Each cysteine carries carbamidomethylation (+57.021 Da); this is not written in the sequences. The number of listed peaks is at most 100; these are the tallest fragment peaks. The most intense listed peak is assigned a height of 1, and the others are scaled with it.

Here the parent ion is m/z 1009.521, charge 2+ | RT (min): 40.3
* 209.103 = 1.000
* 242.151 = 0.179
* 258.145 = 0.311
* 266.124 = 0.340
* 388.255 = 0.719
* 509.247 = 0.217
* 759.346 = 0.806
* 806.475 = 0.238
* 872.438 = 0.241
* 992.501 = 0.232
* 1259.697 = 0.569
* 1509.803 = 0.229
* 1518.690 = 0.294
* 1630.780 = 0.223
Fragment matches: 388.255 y3, 806.475 y7, 1259.697 y11, 1509.803 y13, 209.103 b2, 266.124 b3, 509.247 b5, 759.346 b7, 1630.780 b15, 872.438 b16++, 258.145 y2-NH3, 242.151 internal-LQ
Putative peptide: AHGKDYSPQEVSAFILQK
Probability correct: 90%
Lower-ranked matches: n/a
Backbone bonds with an ion: 7 of 17 | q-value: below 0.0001 | Source protein: Chaperone protein DnaK (dnaK, P20442) | Protein positions: 105-122 | Organism: Caulobacter vibrioides | Precursor neutral mass: 2017.027 Da

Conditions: Sample origin: Caulobacter vibrioides. Formaldehyde-crosslinked cells grown in M2G with xylose were lysed (French press, Triton X-100), anti-FLAG magnetic bead pull-down, on-bead trypsin digestion, C18 cleanup, LC-MS/MS on Q Exactive Plus. The peptides come from proteins digested with trypsin. Instrument = Q Exactive Plus; fragmentation = HCD.